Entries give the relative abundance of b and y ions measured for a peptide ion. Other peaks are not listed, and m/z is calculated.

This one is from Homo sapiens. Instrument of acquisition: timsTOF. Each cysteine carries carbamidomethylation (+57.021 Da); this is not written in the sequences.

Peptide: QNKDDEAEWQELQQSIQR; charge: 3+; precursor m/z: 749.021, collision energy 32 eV
-----
(1373.560 : 16) "b11+"
(1244.518 : 20) "b10+"
(1129.596 : 17) "y9+"
(1001.977 : 30) "y16++"
(1001.537 : 16) "y8+"
(930.380 : 15) "b8+"
(915.400 : 45) "b15++"
(872.495 : 24) "y7+"
(807.855 : 56) "b13++"
(801.337 : 45) "b7+"
(759.411 : 66) "y6+"
(758.381 : 49) "y12++"
(743.826 : 51) "b12++"
(730.300 : 14) "b6+"
(722.863 : 44) "y11++"
(687.284 : 100) "b11++"
(658.341 : 34) "y10++"
(631.352 : 43) "y5+"
(622.763 : 38) "b10++"
(565.302 : 52) "y9++"
(558.733 : 56) "b9++"
(503.294 : 53) "y4+"
(465.694 : 54) "b8++"
(436.751 : 47) "y7++"
(416.262 : 23) "y3+"
(401.172 : 47) "b7++"
(380.209 : 70) "y6++"
(371.204 : 73) "b3+"
(303.178 : 37) "y2+"
-----

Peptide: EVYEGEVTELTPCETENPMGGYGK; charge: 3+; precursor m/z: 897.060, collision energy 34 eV
-----
(1439.593 : 35) "y13+"
(1342.540 : 14) "y12+"
(1280.565 : 24) "y23++"
(1250.579 : 16) "b11+"
(1231.030 : 13) "y22++"
(1182.510 : 16) "y11+"
(1149.531 : 14) "b10+"
(1149.499 : 16) "y21++"
(1084.977 : 19) "y20++"
(1053.467 : 19) "y10+"
(1036.447 : 18) "b9+"
(952.419 : 12) "y9+"
(942.411 : 16) "y17++"
(907.404 : 32) "b8+"
(891.887 : 22) "y16++"
(827.366 : 25) "y15++"
(823.377 : 16) "y8+"
(806.357 : 35) "b7+"
(770.824 : 9) "y14++"
(720.300 : 100) "y13++"
(709.334 : 13) "y7+"
(707.288 : 26) "b6+"
(612.281 : 26) "y6+"
(591.758 : 26) "y11++"
(578.246 : 17) "b5+"
(521.224 : 18) "b4+"
(481.241 : 12) "y5+"
(476.713 : 19) "y9++"
(424.219 : 8) "y4+"
(392.182 : 25) "b3+"
(355.171 : 39) "y7++"
(229.118 : 16) "b2+"
-----

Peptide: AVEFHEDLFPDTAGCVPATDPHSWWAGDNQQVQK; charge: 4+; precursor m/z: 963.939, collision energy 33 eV
-----
(1401.632 : 13) "b12+"
(1359.644 : 37) "y11+"
(1277.082 : 7) "y23++"
(1226.559 : 18) "y22++"
(1191.040 : 17) "y21++"
(1162.529 : 17) "y20++"
(1088.505 : 34) "b9+"
(1086.981 : 9) "b20++"
(1082.514 : 59) "y19++"
(1032.980 : 100) "y18++"
(987.485 : 25) "y9+"
(941.436 : 25) "b8+"
(894.898 : 84) "b16++"
(845.364 : 34) "b15++"
(840.898 : 36) "y14++"
(765.349 : 29) "b14++"
(744.400 : 32) "y6+"
(736.838 : 59) "b13++"
(723.842 : 35) "y12++"
(701.320 : 73) "b12++"
(630.357 : 32) "y5+"
(544.756 : 40) "b9++"
(275.171 : 13) "y2+"
-----

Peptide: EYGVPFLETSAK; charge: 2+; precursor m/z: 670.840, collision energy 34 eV
-----
(1048.567 : 17) "y10+"
(991.546 : 19) "y9+"
(892.477 : 87) "y8+"
(795.425 : 26) "y7+"
(648.356 : 21) "y6+"
(535.272 : 24) "y5+"
(449.203 : 22) "b4+"
(350.135 : 100) "b3+"
-----

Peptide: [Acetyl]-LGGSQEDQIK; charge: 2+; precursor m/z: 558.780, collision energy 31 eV
-----
(961.458 : 73) "y9+"
(904.437 : 56) "y8+"
(857.364 : 29) "b8+"
(847.416 : 100) "y7+"
(760.384 : 95) "y6+"
(729.305 : 72) "b7+"
(632.325 : 27) "y5+"
(503.282 : 35) "y4+"
(388.255 : 85) "y3+"
(357.177 : 62) "b4+"
(270.145 : 77) "b3+"
-----

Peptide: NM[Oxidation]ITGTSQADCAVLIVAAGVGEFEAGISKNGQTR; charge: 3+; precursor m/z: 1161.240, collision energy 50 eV
-----
(1554.275 : 44) "y31++"
(1307.670 : 48) "y12+"
(1266.509 : 43) "b12+"
(1160.602 : 66) "y11+"
(920.414 : 48) "b9+"
(849.377 : 34) "b8+"
(634.286 : 100) "b6+"
(533.239 : 57) "b5+"
(476.217 : 73) "b4+"
(404.225 : 68) "y3+"
(375.170 : 54) "b3+"
(262.086 : 49) "b2+"
-----

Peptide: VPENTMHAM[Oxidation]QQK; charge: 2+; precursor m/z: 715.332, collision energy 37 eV
-----
(1330.588 : 56) "y11+"
(1155.492 : 61) "b10+"
(990.450 : 51) "y8+"
(889.402 : 58) "y7+"
(880.398 : 90) "b8+"
(809.361 : 45) "b7+"
(758.361 : 100) "y6+"
(672.302 : 30) "b6+"
(621.302 : 44) "y5+"
(550.265 : 71) "y4+"
(326.171 : 83) "b3+"
-----